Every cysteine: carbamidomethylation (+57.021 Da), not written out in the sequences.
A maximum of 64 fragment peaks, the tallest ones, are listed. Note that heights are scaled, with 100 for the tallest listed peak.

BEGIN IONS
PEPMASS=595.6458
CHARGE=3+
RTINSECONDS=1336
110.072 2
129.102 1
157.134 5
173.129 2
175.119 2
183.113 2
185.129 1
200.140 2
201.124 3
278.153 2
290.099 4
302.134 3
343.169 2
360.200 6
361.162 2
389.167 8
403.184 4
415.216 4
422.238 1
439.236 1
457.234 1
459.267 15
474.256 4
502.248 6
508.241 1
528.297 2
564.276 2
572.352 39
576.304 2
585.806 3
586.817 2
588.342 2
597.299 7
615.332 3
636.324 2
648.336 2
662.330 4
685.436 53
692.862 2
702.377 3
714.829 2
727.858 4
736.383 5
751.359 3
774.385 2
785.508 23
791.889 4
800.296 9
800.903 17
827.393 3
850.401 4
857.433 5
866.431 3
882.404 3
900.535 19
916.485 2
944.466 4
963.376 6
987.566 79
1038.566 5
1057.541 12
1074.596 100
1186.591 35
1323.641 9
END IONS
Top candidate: AIESITLDREEIHMK
Posterior probability: 90%
Modifications: none
Molecular formula: C76H129N21O26S
Calculated monoisotopic mass: 1783.9138 Da
Mass error: +1.0 ppm
Share of listed intensity explained: 10%
Backbone bonds with an ion: 8 of 14
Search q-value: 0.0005
Order not shown by the fragments: A1-I2, L7-E11, M14-K15
Matched peaks: 110.072 Imm-H, 129.102 y1-H2O, 157.134 a2, 185.129 b2, 278.153 y2, 415.216 y3, 528.297 y4, 585.806 y9^2+, 615.332 b6, 636.324 y10^2+, 692.862 y11^2+, 727.858 y12-NH3^2+, 736.383 y12^2+, 791.889 y13-H2O^2+, 800.903 y13^2+

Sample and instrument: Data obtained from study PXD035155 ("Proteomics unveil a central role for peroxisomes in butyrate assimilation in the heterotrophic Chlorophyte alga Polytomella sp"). The specimen is from Polytomella sp. SAG 198.80. The sample: strain: SAG 198.80; material: cells; medium: HAP medium with acetate (1 gC/L); time: exponential growth phase. The digesting enzyme was trypsin. Mass spectrometer used: Q Exactive HF.